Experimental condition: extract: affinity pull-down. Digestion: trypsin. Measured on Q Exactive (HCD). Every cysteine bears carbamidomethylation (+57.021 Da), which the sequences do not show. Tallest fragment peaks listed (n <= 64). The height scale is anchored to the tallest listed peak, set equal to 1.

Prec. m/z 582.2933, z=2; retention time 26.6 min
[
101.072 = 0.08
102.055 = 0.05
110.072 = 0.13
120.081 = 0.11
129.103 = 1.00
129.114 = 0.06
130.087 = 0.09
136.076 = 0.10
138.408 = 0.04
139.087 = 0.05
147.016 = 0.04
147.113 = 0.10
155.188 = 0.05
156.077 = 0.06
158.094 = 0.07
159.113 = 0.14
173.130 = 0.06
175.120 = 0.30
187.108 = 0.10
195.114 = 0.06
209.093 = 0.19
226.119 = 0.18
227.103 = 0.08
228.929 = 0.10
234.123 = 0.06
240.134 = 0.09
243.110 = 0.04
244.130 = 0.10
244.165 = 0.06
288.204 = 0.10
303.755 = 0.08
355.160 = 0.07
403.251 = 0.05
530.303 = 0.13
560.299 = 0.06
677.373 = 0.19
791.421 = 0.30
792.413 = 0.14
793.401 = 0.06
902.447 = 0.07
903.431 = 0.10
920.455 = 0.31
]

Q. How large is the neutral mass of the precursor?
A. Neutral mass: 1162.572 Da; formula: (m/z − 1.00728) × 2.

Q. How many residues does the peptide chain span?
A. Residues: 9.

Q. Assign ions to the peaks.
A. 101.072 = Q immonium, 102.055 = E immonium, 120.081 = F immonium, 129.114 = R immonium, 158.094 = y1-NH3, 175.120 = y1, 226.119 = b2-H2O, 227.103 = b2-NH3, 243.110 = int. QN, 244.130 = b2, 288.204 = y2, 355.160 = b3-H2O, 530.303 = y4, 677.373 = y5, 791.421 = y6, 902.447 = y7-H2O, 903.431 = y7-NH3, 920.455 = y7

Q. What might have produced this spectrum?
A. DKENFQNIR
Reliability: firm, 99%

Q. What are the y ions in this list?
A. y1, y2, y4, y5, y6 and y7.

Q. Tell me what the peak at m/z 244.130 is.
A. m/z 244.130 is labelled b2, which refers to the first 2 residues (DK), charge 1+.

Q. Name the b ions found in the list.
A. b2.